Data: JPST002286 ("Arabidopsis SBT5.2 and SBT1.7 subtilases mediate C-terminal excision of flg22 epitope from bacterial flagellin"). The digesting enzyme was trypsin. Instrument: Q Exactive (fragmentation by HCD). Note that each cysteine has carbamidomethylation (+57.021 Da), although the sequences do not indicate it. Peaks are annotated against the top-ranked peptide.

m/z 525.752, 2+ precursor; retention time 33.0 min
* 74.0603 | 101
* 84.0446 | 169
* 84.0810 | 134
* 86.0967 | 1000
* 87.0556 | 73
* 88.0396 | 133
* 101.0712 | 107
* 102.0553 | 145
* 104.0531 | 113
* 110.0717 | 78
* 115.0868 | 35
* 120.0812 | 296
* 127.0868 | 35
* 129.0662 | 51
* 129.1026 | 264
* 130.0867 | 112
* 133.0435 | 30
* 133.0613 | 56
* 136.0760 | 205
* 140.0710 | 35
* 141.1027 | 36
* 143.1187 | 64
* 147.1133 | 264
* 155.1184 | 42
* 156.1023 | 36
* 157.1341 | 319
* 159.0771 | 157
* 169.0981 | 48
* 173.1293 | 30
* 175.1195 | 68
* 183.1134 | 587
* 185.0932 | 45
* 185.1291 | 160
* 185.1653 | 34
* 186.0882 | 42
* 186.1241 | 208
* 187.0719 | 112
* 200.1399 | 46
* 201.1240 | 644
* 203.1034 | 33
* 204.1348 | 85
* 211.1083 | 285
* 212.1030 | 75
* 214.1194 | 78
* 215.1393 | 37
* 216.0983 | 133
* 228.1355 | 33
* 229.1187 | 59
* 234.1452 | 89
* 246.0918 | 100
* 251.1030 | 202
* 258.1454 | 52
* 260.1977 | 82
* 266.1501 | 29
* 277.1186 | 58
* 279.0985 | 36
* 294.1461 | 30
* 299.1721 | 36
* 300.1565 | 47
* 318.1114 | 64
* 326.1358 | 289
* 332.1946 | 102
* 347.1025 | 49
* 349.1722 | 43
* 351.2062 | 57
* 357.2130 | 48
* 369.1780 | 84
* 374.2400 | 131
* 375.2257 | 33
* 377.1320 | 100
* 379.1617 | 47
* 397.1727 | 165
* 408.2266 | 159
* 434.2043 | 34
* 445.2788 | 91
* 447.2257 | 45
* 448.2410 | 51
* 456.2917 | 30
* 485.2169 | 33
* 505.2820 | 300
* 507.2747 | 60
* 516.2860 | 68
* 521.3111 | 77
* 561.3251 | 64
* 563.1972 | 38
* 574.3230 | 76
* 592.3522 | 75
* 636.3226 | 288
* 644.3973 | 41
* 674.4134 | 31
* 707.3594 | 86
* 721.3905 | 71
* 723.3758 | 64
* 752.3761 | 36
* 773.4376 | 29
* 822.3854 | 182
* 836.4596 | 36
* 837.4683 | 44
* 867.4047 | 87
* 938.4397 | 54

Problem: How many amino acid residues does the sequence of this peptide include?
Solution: It has 9 residues.

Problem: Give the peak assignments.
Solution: immonium E-H2O 84.0446; immonium K-NH3 84.0810; immonium L/I 86.0967; immonium N 87.0556; immonium D 88.0396; a1 102.0553; immonium M 104.0531; y1-H2O 129.1026; y1-NH3 130.0867; y1 147.1133; a2 201.1240; b2-H2O 211.1083; b2 229.1187; y2 260.1977; internal DAM 318.1114; b3-H2O 326.1358; y3-NH3 357.2130; y3 374.2400; internal MMN 377.1320; b4-H2O 397.1727; y4 505.2820; y5 636.3226; y6 707.3594; y7 822.3854

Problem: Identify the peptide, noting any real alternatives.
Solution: EVDAMMNIK
Assignment confidence: high, 99%
Runners-up: none in contention